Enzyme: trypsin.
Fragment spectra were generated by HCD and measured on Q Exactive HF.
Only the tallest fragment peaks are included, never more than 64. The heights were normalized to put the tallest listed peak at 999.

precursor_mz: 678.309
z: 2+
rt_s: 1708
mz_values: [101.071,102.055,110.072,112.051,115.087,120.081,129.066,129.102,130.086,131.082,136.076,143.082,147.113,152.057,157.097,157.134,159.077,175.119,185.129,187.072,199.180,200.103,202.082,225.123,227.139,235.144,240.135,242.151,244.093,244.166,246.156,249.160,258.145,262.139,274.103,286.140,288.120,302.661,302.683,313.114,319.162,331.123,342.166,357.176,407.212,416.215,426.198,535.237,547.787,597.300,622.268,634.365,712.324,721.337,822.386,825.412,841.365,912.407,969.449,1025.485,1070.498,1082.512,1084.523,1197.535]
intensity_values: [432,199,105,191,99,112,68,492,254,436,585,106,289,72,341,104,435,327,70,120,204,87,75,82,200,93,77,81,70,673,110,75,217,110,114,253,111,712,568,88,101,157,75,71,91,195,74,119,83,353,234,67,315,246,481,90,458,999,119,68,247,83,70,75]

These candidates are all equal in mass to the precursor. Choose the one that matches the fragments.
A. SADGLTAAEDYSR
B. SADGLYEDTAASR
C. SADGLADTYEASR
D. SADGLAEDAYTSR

D fits best. In terms of matched b and y ions, the counts are 8 for A, 8 for B, 9 for C and 11 for D.

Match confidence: 99%
Matched peaks: 102.055 is imm. E, 131.082 is a2, 136.076 is imm. Y, 159.077 is b2, 175.119 is y1, 242.151 is GLA internal, 244.093 is ADG internal, 274.103 is b3, 286.140 is DGL internal, 313.114 is b4-H2O, 331.123 is b4, 357.176 is ADGL internal, 426.198 is b5-H2O, 597.300 is y5, 712.324 is y6, 841.365 is y7, 912.407 is y8, 1025.485 is y9, 1082.512 is y10, 1197.535 is y11